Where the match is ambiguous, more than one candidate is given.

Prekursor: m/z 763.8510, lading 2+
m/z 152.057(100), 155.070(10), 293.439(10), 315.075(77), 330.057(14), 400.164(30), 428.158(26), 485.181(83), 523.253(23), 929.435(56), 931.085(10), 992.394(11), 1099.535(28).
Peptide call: C(cam)GN(-nh3)LGIATSFFNDK - 0.40
Measured neutral mass: 1525.687 Da
What each peak is:
- y(4), 523.253
- y(8), 929.435
- y(10), 1099.535
- b(3), 315.075
- b(4), 428.158
- b(5), 485.181
- a(4), 400.164

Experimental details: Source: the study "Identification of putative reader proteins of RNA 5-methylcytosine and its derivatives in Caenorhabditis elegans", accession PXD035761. The sample comes from Caenorhabditis elegans. Recorded for this sample: material: whole worm lysate, RNA bait pulldown; time: gravid adult; medium: NGM plates with E. coli HB101. Proteins were subjected to digestion with trypsin. Data acquired on Q Exactive. These are deconvoluted peaks, so an ion of higher charge, the precursor included, can appear at its 1+ m/z.